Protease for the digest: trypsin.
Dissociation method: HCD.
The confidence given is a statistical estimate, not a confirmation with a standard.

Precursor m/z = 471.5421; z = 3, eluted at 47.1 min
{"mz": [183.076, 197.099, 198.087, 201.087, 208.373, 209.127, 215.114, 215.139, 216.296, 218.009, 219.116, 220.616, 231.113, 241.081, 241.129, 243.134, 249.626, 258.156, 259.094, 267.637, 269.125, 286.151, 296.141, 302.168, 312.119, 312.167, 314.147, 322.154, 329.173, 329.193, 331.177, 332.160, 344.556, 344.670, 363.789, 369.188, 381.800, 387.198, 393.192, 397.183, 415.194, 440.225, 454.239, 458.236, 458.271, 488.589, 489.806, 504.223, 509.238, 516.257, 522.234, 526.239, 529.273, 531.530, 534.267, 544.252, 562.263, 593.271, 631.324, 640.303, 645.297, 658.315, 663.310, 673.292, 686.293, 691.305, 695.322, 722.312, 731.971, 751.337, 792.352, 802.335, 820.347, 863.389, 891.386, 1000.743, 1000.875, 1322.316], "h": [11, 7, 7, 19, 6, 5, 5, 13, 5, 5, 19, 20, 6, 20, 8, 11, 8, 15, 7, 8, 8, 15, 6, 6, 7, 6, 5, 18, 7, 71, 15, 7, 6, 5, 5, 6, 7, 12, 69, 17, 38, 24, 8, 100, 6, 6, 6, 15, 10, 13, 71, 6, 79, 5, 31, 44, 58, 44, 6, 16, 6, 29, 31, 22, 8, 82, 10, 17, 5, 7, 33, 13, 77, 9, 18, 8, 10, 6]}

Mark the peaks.
322.154 -> y2, 393.192 -> y3, 197.099 -> y3²⁺, 522.234 -> y4, 593.271 -> y5, 722.312 -> y6, 286.151 -> b2, 415.194 -> b3, 562.263 -> b4, 691.305 -> b5, 820.347 -> b6, 891.386 -> b7, 329.193 -> y3-CH4SO, 458.236 -> y4-CH4SO, 504.223 -> y4-H2O, 529.273 -> y5-CH4SO, 658.315 -> y6-CH4SO, 269.125 -> b2-NH3, 397.183 -> b3-H2O, 544.252 -> b4-H2O, 673.292 -> b5-H2O, 802.335 -> b6-H2O, 258.156 -> a2, 387.198 -> a3, 534.267 -> a4, 663.310 -> a5, 792.352 -> a6, 863.389 -> a7, 183.076 -> int EA-H2O, 201.087 -> int EA, 241.081 -> int EE-H2O, 259.094 -> int EE

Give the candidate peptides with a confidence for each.
EREFEEAEAM(ox)R, probability 99%